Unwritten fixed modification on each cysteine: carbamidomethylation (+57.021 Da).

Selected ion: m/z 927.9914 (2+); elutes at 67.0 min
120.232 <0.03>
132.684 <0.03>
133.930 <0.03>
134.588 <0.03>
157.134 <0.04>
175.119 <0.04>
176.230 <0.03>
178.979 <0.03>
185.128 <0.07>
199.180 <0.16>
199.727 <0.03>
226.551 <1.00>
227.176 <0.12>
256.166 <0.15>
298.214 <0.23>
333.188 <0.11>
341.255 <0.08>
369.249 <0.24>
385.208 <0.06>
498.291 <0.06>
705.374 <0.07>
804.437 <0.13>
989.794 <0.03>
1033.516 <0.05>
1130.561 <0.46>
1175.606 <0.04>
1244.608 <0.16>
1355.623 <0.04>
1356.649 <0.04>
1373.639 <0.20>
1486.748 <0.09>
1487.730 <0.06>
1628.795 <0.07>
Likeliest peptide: IIAAIENPNDVCVISAR, 90%
Modified residues: only the fixed ones; Chemical formula: C79H135N23O26S; Matched intensity: 64%; Bond coverage: 11 of 16; Precursor neutral mass: 1853.968 Da; Order not fixed by the main ion series: N9-D10, C12-I14, S15-A16
Assignments: y1 at 175.119; y3 at 333.188; y6 at 705.374; y7 at 804.437; y9 at 1033.516; y10 at 1130.561; y11 at 1244.608; y12 at 1373.639; y13 at 1486.748; y15 at 1628.795; b2 at 227.176; b3 at 298.214; b4 at 369.249; y12-H2O at 1355.623; a2 at 199.180; a4 at 341.255; IA-CO internal at 157.134; IA internal at 185.128; IAA internal at 256.166; AAIE internal at 385.208

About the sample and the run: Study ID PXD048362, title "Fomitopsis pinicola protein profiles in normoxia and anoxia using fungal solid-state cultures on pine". The biological material was derived from Fomitopsis pinicola. Digest: trypsin. These spectra were measured on Orbitrap Exploris 480.